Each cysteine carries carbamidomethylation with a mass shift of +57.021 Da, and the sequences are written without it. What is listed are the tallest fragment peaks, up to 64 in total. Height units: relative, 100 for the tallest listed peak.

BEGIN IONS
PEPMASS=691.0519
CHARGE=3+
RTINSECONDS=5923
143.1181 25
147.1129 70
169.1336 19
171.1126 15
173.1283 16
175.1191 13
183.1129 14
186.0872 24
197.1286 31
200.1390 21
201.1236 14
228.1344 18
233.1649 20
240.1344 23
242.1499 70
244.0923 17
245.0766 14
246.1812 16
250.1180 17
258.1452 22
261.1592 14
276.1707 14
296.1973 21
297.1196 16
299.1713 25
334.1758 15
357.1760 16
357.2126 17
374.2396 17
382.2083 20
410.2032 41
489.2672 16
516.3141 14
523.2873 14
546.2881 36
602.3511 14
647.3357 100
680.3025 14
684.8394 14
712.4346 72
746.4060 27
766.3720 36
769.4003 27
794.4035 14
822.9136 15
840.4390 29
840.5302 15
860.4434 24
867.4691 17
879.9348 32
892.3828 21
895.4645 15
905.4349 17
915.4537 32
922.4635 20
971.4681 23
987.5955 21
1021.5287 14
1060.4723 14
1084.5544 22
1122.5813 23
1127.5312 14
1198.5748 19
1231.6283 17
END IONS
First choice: KELDELNELFKPVVAAQK
Assignment confidence: 0.90
Mods: none
Calculated monoisotopic mass: 2070.1361 Da
Explained intensity: 20%
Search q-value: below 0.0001
Protein: Zinc finger CCCH domain-containing protein 15 (zc3h15, A0A8C4NRC9)
Protein's organism: Dicentrarchus labrax
Neutral mass: 2070.134 Da
Stretches of unproven order: K1-E2, L3-E8, P12-V13, V14-Q17
Ion assignments: y7 (712.4346), y1 (147.1129), b8 (971.4681), b2-H2O (240.1344), b2 (258.1452), b9 (1084.5544), y9 (987.5955), b10 (1231.6283), y8 (840.5302), y5 (516.3141)

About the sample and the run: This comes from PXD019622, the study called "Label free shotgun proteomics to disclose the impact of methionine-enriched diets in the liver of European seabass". organism=Dicentrarchus labrax. Sample conditions: material: liver; time: 85 days of feeding. Proteins were subjected to digestion with trypsin. Acquisition was done on Q Exactive.